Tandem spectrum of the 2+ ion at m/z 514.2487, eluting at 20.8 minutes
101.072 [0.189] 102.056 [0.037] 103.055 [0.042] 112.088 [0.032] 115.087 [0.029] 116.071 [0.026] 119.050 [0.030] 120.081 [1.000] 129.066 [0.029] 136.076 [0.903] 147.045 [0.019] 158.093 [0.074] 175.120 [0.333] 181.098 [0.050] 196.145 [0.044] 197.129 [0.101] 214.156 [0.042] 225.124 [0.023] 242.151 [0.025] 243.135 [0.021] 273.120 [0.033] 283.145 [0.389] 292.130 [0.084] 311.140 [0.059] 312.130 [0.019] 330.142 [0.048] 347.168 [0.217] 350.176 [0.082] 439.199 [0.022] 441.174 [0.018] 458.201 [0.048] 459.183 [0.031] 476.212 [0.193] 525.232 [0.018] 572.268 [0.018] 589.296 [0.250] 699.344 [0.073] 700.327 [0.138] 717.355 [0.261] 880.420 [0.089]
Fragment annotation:
101.072 → imm. Q
102.056 → imm. E
112.088 → imm. R-NH3
120.081 → imm. F
136.076 → imm. Y
158.093 → y1-NH3
175.120 → y1
214.156 → int QI-CO
225.124 → int IE-H2O
242.151 → int QI
243.135 → int IE
273.120 → y2-NH3
283.145 → a2
292.130 → int YQ
311.140 → b2
330.142 → y3-NH3
347.168 → y3
350.176 → y6-H2O(2+)
439.199 → b3
458.201 → y4-H2O
459.183 → y4-NH3
476.212 → y4
572.268 → y5-NH3
589.296 → y5
699.344 → y6-H2O
700.327 → y6-NH3
717.355 → y6
880.420 → y7
Leading candidate: FYQIEGDR 0.99
Mods: none; Chemical formula: C46H66N12O15; Explained intensity: 92%; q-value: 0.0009; Protein match: Cartilage intermediate layer protein 1 (CILP, O75339); Location: 914-921; Organism: Homo sapiens

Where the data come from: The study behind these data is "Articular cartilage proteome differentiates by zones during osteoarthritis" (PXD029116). Sample from Homo sapiens. Conditions of this sample: material: articular cartilage; extract: deep zone. The sample was digested using trypsin. Instrument | Q Exactive.